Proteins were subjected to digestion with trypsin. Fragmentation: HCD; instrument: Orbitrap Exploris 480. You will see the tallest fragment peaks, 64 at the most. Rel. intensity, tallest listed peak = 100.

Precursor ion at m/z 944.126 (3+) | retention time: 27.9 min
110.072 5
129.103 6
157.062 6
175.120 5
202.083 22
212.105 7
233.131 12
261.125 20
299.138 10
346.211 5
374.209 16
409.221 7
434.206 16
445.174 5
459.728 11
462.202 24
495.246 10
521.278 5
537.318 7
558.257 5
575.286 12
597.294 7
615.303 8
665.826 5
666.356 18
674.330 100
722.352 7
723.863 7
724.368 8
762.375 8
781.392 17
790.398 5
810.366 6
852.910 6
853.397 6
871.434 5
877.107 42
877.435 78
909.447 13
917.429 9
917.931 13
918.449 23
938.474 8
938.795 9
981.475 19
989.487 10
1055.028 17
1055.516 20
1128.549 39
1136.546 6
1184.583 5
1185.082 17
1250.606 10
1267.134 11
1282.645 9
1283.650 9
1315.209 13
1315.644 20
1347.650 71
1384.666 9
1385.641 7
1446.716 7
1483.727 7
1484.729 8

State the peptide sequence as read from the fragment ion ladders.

From precursor m/z 944.126 and charge 3+, the neutral mass comes to 2829.356 Da.

y series from the C-terminal end, starting value H2O + H+ (19.018):
y1 175.120: +156.102 = R
y3 409.221: +234.101 = a mass that would fit A + Y, or F + S, or H + P
y4 537.318: +128.097 = K
y5 666.356: +129.038 = E
y6 781.392: +115.036 = D
y7 918.449: +137.057 = H
y8 989.487: +71.038 = A
y9 1136.546: +147.059 = F
y(n) 1250.606: +114.060 = tentatively N, or G + G
y(n) 1347.650: +97.044 = P
y(n) 1446.716: +99.066 = V
Subtracting the last y ion from MH+: 1383.65 = an unassigned stretch

b ions read from the N-terminal end; the starting point is a proton (1.007):
b2 202.083: +201.076 = a mass that would fit N + S
b3 299.138: +97.055 = P
b4 462.202: +163.064 = Y
b5 575.286: +113.084 = L/I
b6 722.352: +147.066 = F
b(n) 1483.727: +761.375 = an unassigned stretch

Given the precursor mass, the b ion at 722.352 and the y ion at 1446.716 break bonds that are 662.30 apart: an unassigned stretch

Putting the steps together: [gap 201.076]PYLF[gap 662.30]VP[gap 114.060]FAHDEK[gap 234.101]R. This is not a full sequence. L stands for leucine or isoleucine, which have the same mass.

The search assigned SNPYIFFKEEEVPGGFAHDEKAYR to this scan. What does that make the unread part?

201.076 Da is SN, whose residues add up to 201.075.
662.30 Da is FKEEE, whose residues add up to 662.291.
114.060 Da is GG, whose residues add up to 114.043.
234.101 Da is AY, whose residues add up to 234.100.
Calculated mass 2829.340 Da; observed 2829.356 Da.

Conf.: high
Marked peaks:
m/z 674.330: y_12^2
m/z 877.435: y_22^3+i
m/z 1347.650: y_12
m/z 877.107: y_22^3
m/z 1128.549: y_19^2
m/z 462.202: b_4
m/z 918.449: y_7
m/z 202.083: b_2
m/z 261.125: internal PY
m/z 981.475: y_17^2
m/z 666.356: y_5
m/z 1055.028: y_18^2
m/z 1185.082: y_20^2
m/z 781.392: y_6
m/z 374.209: internal PYI
m/z 434.206: a_4
m/z 917.931: y_16^2+i
m/z 233.131: internal PY-CO
m/z 575.286: b_5
m/z 459.728: y_7^2
m/z 989.487: y_8
m/z 1250.606: y_11
m/z 299.138: b_3
m/z 495.246: y_8^2
m/z 917.429: y_16^2
m/z 1384.666: b_11
m/z 1484.729: b_12+i
m/z 724.368: y_13^2+i
m/z 1483.727: b_12
m/z 1446.716: y_13
m/z 409.221: y_3
m/z 722.352: b_6
m/z 597.294: y_10^2
m/z 723.863: y_13^2
m/z 537.318: y_4
m/z 212.105: internal NP
m/z 852.910: y_15^2
m/z 1136.546: y_9
m/z 175.120: y_1
m/z 110.072: immonium H
m/z 445.174: b_4-NH3
m/z 558.257: b_5-NH3
m/z 665.826: y_12-NH3^2
m/z 521.278: internal PYIF